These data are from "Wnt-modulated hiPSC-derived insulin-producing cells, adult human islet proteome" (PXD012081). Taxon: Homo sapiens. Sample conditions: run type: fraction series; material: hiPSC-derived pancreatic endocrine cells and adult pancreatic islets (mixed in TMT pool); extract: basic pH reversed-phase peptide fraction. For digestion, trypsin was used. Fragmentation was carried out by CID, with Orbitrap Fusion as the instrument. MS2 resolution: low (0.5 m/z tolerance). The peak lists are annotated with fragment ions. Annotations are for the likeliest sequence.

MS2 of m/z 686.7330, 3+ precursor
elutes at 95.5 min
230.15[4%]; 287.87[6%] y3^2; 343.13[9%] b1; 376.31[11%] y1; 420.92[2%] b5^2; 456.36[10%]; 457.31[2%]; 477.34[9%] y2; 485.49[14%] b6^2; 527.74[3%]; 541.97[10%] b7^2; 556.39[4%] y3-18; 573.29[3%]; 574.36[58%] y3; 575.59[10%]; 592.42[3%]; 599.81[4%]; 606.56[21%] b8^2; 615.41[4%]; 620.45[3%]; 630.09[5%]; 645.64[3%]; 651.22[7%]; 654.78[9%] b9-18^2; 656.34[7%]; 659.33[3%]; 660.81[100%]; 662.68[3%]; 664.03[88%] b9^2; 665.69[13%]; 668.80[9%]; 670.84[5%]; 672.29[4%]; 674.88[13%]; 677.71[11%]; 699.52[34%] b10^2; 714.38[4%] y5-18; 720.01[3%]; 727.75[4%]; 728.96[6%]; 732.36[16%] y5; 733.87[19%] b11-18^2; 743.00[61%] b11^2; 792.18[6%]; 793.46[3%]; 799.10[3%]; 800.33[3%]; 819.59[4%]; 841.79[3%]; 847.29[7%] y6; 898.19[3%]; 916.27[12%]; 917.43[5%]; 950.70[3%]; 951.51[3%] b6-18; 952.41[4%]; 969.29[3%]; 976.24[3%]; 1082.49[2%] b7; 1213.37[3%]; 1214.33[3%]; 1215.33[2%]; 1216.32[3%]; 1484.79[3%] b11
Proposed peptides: {"[TMT6plex]-LREVIEIEDASPTK[TMT6plex]": "99%"}
Formula: C85[13C]8H158N20[15N]2O29; Theoretical neutral mass: 2057.1774 Da; Error: -0.1 ppm; Explained intensity: 56%; Backbone bonds with an ion: 10 of 13; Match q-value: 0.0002; From protein: Transcriptional regulator ATRX (ATRX, P46100); Protein positions: 1517-1530; Species: Homo sapiens; Observed mass: 2057.177 Da